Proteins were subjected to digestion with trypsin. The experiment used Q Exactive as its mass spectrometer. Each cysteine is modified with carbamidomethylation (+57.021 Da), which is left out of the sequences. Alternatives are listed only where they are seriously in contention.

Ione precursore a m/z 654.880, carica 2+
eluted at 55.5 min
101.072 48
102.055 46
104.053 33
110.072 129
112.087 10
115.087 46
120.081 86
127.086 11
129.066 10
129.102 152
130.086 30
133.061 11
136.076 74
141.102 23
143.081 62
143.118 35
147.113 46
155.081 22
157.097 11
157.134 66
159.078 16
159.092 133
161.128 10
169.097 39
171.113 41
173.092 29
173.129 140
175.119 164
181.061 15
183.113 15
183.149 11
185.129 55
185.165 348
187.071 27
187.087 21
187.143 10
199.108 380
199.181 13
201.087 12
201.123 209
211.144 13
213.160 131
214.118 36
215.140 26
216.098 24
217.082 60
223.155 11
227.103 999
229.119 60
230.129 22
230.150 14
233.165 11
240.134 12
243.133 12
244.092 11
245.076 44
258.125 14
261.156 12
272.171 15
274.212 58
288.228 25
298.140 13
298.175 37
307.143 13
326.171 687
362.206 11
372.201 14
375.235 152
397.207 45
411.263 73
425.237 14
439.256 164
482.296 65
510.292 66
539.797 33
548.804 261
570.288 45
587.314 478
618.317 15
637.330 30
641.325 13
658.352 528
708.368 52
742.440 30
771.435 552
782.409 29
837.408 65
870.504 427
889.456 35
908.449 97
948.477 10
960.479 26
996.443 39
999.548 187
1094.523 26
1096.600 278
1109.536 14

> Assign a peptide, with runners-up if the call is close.
IVPEVIAPDTVR [99%]

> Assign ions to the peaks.
y(1)+ 175.119, y(3)+ 375.235, y(5)+ 587.314, y(6)+ 658.352, y(7)+ 771.435, y(8)+ 870.504, y(9)+ 999.548, y(10)+ 1096.600, y(10)++ 548.804, b(2)+ 213.160, b(4)+ 439.256, y(5)-NH3+ 570.288, y(6)-NH3+ 641.325, y(10)-H2O++ 539.797, a(2)+ 185.165, a(4)+ 411.263, internal AP-CO 141.102, internal IA-CO 157.134, internal AP 169.097, internal TV-CO 173.129, internal TV-H2O 183.113, internal IA 185.129, internal PE-CO 199.108, internal TV 201.123, internal DT 217.082, internal PE 227.103, internal EV 229.119, internal VPE 326.171, internal IAPD 397.207, internal VPEV 425.237, internal PEVIA 510.292, imm(E) 102.055, imm(R-NH3) 112.087

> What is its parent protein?
Uncharacterized protein (MXAN_4524, Q1D3T1), residues 65 to 76.

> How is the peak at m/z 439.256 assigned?
The peak at m/z 439.256 is b(4)+: the first 4 residues (IVPE), charge 1+.

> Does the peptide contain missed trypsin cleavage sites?
No site was missed.

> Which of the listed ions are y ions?
y1, y3, y5, y6, y7, y8, y9 and y10.